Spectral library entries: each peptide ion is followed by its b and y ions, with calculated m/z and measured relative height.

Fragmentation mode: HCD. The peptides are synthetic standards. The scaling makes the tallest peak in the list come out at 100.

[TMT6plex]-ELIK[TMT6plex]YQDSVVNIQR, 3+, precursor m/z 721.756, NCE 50
175.119	53	y1
303.178	10	y2
359.213	100	b1
416.262	7	y3
471.823	23	b4++
472.297	63	b2
530.305	7	y4
553.355	7	b5++
585.381	29	b3
617.384	7	b6++
629.373	6	y5
674.897	43	b7++
718.414	11	b8++
728.441	3	y6
815.473	25	y7
817.482	1	b10++
930.500	4	y8
942.639	1	b4
1058.559	3	y9
1221.622	4	y10
1348.788	1	b7

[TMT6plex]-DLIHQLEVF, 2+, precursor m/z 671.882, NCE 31
166.086	2	y1
265.155	3	y2
345.197	2	b1
354.716	16	b4++
418.745	88	b5++
458.281	7	b2
475.287	34	b6++
539.808	100	b7++
571.365	28	b3
589.343	15	b8++
708.424	31	b4
772.399	1	y6
836.483	7	b5
949.567	2	b6
1078.609	2	b7

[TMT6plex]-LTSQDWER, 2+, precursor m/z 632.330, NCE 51
175.119	100	y1
304.162	11	y2
343.254	41	b1
444.302	24	b2
490.241	36	y3
531.334	13	b3
605.268	2	y4
659.393	5	b4
774.419	15	b5
820.358	1	y6

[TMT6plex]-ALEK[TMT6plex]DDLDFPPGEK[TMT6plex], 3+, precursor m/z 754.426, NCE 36
301.207	7	b1
330.200	11	y4++
376.276	15	y1
378.726	27	y5++
414.291	4	b2
450.800	2	b4++
505.318	4	y2
508.313	17	b5++
543.334	5	b3
562.340	10	y3
565.827	48	b6++
622.369	5	b7++
659.393	44	y4
679.882	100	b8++
753.416	23	b9++
756.445	48	y5
801.943	9	b10++
859.972	2	y11++
903.514	24	y6
924.493	1	y12++
943.501	2	b13++
981.035	2	y13++
1015.619	2	b5
1018.541	4	y7
1130.646	5	b6
1131.625	9	y8
1243.730	1	b7
1246.652	2	y9
1358.757	15	b8
1505.825	6	b9

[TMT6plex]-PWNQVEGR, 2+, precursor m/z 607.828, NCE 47
175.119	63	y1
232.140	100	y2
327.223	3	b1
361.183	11	y3
460.251	9	y4
513.302	28	b2
588.310	5	y5
627.345	48	b3
702.353	11	y6
755.404	26	b4
854.472	3	b5
888.432	8	y7

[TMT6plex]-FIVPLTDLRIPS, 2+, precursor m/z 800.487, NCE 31
203.103	6	y2
316.187	1	y3
377.239	21	b1
472.288	2	y4
490.323	34	b2
585.372	100	y5
589.391	67	b3
642.898	30	b9++
699.440	13	b10++
700.399	2	y6
747.966	3	b11++
799.528	6	b5
900.576	3	b6
914.531	1	y8
1011.583	56	y9
1015.603	59	b7
1110.652	18	y10
1128.687	2	b8
1223.736	17	y11

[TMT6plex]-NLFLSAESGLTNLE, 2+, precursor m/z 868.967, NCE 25
148.060	17	y1
261.145	57	y2
375.187	26	y3
457.297	22	b2
476.235	48	y4
604.366	35	b3
646.341	9	y6
717.450	91	b4
733.373	13	y7
804.482	52	b5
875.519	48	b6
1004.561	100	b7
1091.593	52	b8
1148.615	65	b9
1261.699	78	b10
1280.637	9	y12
1362.747	39	b11
1476.790	9	b12

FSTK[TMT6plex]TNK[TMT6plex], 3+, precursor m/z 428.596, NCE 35
235.108	19	b2
376.276	100	y1
397.734	2	b5++
474.816	53	y4++
490.319	66	y2
525.340	80	y5++
568.856	89	y6++
591.366	75	y3
693.413	4	b4

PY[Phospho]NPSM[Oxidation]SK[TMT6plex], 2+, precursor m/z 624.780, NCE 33
341.090	65	b2
376.276	13	y1
397.718	22	y5++
454.739	10	y6++
455.133	100	b3
463.308	20	y2
610.343	12	y3
639.217	5	b5
697.375	13	y4
794.428	72	y5
908.471	28	y6

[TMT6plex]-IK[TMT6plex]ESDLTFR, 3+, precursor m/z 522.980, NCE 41
175.119	39	y1
322.187	5	y2
343.254	8	b1
350.760	4	b2++
415.281	7	b3++
423.235	5	y3
458.797	3	b4++
516.310	100	b5++
536.319	43	y4
572.853	16	b6++
612.843	9	y8++
623.376	10	b7++
651.346	3	y5
696.911	6	b8++
738.378	10	y6
867.421	6	y7
1031.614	2	b5